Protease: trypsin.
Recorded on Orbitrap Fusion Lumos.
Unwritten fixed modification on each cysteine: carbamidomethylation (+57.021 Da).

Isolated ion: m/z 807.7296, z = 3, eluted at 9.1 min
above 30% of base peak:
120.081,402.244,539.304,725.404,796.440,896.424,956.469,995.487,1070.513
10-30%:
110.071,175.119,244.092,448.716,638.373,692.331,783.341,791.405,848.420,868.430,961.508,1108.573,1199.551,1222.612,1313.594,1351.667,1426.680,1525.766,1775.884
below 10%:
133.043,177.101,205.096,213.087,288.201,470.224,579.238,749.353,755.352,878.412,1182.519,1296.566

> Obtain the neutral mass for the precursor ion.
The neutral mass is 2420.167 Da, from (m/z − 1.00728) × 3.

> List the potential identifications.
FGPDTQHLVLNENCASVHNLR
Probability correct: 99%

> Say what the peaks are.
110.071 -> imm(H), 120.081 -> imm(F), 133.043 -> imm(C(cam)), 175.119 -> y1, 177.101 -> a2, 205.096 -> b2, 213.087 -> internal-PD, 244.092 -> internal-NE, 288.201 -> y2, 402.244 -> y3, 448.716 -> b8++, 470.224 -> y8-NH3++, 539.304 -> y4, 638.373 -> y5, 692.331 -> internal-PDTQHL, 725.404 -> y6, 783.341 -> b7, 796.440 -> y7, 868.430 -> a8, 878.412 -> b8-H2O, 896.424 -> b8, 956.469 -> y8, 995.487 -> b9, 1070.513 -> y9, 1108.573 -> b10, 1182.519 -> y10-NH3, 1199.551 -> y10, 1222.612 -> b11, 1296.566 -> y11-NH3, 1313.594 -> y11, 1351.667 -> b12, 1426.680 -> y12, 1525.766 -> y13, 1775.884 -> y15